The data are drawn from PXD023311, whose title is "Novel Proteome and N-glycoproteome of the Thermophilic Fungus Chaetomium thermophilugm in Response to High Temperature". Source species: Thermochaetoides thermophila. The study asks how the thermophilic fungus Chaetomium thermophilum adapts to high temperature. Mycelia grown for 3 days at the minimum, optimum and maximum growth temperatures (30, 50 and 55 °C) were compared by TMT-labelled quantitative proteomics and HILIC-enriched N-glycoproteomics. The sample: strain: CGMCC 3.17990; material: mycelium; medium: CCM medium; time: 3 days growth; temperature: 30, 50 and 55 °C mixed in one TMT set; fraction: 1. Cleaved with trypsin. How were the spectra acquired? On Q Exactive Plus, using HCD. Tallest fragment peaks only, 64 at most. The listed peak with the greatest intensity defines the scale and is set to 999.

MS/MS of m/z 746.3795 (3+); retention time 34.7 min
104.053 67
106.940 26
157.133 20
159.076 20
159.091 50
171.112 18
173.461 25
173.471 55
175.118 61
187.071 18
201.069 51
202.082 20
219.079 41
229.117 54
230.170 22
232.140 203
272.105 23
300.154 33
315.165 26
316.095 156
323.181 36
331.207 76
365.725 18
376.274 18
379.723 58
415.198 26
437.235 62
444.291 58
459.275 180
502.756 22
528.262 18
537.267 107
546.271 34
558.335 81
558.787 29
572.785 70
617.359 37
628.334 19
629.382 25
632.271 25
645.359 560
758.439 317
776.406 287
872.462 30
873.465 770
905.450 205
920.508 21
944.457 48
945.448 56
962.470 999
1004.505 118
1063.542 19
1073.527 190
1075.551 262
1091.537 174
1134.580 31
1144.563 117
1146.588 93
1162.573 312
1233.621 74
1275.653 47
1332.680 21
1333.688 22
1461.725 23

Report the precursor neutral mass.
M = (m/z − 1.00728) × 3 = 2236.117 Da.

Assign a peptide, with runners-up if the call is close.
(+229.16)-TQWLDMSALGEMSNLVGR
ID confidence: 99%

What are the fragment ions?
104.053 [M immonium]; 159.076 [internal SA]; 159.091 [W immonium]; 171.112 [internal LG]; 175.118 [y1]; 187.071 [internal GE]; 201.069 [internal MS-18]; 202.082 [internal SN]; 219.079 [internal MS]; 229.117 [internal LD]; 230.170 [cleaved tag]; 232.140 [y2]; 300.154 [internal LGE]; 315.165 [internal SNL]; 331.207 [y3]; 415.198 [internal WLD]; 444.291 [y4]; 459.275 [b2]; 558.335 [y5]; 617.359 [a3]; 645.359 [b3]; 758.439 [b4]; 776.406 [y7]; 873.465 [b5]; 905.450 [y8]; 944.457 [y9-18]; 945.448 [y9-17]; 962.470 [y9]; 1004.505 [b6]; 1063.542 [a7]; 1073.527 [b7-18]; 1075.551 [y10]; 1091.537 [b7]; 1134.580 [a8]; 1144.563 [b8-18]; 1146.588 [y11]; 1162.573 [b8]; 1233.621 [y12]; 1275.653 [b9]; 1332.680 [b10]; 1333.688 [b10 isotope]; 1461.725 [b11]